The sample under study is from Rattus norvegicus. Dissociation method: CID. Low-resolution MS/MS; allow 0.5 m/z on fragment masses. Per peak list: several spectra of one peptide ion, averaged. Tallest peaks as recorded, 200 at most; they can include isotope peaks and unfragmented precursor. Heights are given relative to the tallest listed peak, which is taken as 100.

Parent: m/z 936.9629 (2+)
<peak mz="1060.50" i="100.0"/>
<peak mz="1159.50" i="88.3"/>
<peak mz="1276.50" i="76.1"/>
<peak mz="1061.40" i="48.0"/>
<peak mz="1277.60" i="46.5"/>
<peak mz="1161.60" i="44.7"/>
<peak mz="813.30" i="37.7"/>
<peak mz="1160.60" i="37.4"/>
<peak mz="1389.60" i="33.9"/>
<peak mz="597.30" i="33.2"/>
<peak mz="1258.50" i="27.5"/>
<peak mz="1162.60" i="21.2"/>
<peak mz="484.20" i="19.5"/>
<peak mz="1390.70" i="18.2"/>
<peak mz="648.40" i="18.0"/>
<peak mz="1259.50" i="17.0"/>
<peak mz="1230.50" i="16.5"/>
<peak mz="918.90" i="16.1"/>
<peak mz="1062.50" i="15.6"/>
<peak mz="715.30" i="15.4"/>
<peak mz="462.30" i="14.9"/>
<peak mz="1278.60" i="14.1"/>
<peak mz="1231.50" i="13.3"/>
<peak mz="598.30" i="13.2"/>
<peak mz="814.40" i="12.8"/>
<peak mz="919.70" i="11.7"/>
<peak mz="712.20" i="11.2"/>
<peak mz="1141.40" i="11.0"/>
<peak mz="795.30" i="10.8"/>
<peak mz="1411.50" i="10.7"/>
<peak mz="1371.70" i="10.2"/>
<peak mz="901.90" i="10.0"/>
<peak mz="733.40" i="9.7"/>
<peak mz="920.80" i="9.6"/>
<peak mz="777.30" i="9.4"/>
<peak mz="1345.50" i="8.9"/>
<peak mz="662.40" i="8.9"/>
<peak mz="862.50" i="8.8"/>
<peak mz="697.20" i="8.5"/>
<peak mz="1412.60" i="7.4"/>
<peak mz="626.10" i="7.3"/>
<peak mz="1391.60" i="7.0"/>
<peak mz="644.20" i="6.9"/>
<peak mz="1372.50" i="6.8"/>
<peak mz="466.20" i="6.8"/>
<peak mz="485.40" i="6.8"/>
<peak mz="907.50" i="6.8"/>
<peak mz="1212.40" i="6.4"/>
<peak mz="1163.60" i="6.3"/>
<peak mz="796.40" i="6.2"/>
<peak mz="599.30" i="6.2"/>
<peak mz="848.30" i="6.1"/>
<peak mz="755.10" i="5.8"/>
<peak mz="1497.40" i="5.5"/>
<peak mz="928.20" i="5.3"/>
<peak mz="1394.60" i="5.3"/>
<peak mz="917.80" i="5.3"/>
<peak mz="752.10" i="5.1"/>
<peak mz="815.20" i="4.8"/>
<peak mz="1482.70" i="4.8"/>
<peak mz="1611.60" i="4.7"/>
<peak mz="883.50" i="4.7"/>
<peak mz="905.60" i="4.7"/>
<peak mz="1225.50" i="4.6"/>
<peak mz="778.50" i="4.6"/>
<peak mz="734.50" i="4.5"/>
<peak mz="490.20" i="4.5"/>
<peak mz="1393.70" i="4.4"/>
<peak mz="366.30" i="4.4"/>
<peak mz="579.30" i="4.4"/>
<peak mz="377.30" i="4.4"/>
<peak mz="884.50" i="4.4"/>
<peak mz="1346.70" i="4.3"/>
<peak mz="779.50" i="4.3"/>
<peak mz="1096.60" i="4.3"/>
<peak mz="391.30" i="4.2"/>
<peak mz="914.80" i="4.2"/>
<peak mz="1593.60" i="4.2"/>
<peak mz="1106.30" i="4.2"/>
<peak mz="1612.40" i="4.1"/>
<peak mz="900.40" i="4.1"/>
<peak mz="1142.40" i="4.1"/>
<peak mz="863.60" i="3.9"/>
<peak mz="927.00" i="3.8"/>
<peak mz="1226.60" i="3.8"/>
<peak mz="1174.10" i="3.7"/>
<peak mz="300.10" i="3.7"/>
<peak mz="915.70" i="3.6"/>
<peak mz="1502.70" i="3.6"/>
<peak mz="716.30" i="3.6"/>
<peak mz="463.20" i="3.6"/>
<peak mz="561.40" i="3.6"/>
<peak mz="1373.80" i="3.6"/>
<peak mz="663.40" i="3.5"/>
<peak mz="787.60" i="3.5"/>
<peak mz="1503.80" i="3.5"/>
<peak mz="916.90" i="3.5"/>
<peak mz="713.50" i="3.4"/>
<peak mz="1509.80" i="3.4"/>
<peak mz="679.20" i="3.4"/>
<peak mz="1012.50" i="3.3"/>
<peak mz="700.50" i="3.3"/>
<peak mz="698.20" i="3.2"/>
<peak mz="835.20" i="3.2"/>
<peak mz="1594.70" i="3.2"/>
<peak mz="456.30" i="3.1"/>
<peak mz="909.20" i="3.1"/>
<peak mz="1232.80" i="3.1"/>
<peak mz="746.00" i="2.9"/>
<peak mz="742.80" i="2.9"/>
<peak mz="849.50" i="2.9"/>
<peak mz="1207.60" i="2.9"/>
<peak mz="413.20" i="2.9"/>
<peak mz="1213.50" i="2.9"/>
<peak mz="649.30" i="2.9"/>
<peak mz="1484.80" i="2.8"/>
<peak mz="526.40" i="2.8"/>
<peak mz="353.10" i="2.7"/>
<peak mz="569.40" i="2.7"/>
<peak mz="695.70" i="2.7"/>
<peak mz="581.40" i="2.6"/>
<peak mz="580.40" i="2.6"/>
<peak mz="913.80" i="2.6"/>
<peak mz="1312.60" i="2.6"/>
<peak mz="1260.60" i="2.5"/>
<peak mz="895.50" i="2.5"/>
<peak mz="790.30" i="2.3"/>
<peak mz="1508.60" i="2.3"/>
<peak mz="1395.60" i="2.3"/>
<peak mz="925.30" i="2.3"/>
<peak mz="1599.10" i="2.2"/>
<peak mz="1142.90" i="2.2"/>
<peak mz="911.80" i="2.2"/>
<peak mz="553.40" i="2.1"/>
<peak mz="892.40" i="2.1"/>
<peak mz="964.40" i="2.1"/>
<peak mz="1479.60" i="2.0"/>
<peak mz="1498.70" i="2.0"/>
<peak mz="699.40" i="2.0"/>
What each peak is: y10 at 1060.50; y12 at 1276.50; y10 isotope at 1061.40; y12 isotope at 1277.60; y11 at 1161.60; b8 at 813.30; y13 at 1389.60; b6 at 597.30; y12-H2O at 1258.50; y11 isotope at 1162.60; b5 at 484.20; y13 isotope at 1390.70; y6 at 648.40; y12-H2O isotope at 1259.50; y4 at 462.30; b6 isotope at 598.30; b8 isotope at 814.40; b7 at 712.20; b8-H2O at 795.30; b14 at 1411.50; y13-H2O at 1371.70; y17 2+ at 901.90; y7 at 777.30; b14 isotope at 1412.60; b5-H2O at 466.20; b5 isotope at 485.40; b8-H2O isotope at 796.40; y8 at 848.30; b15 at 1482.70; b16 at 1611.60; b12 at 1225.50; b14-H2O at 1393.70; b6-H2O at 579.30; b11 at 1096.60; b16 isotope at 1612.40; b12 isotope at 1226.60; b3 at 300.10; y14 at 1502.70; y4 isotope at 463.20; y5 at 561.40; y14 isotope at 1503.80; a5 at 456.30; b12-H2O at 1207.60; y6 isotope at 649.30; b4-H2O at 353.10; a6 at 569.40; b13 at 1312.60
Match: ADLALIDTPDAESVAESR
Probability correct: 99%
PTMs: none
Formula: C78H129N21O32
Theoretical neutral mass: 1871.9113 Da
Share of listed intensity explained: 56%
Bonds covered: 14 of 17
Protein: Multiple PDZ domain protein (Mpdz, O55164)
Protein positions: 815-832
Protein's organism: Rattus norvegicus
Residues the ladder does not order: D2-L3, P9-D10, S17-R18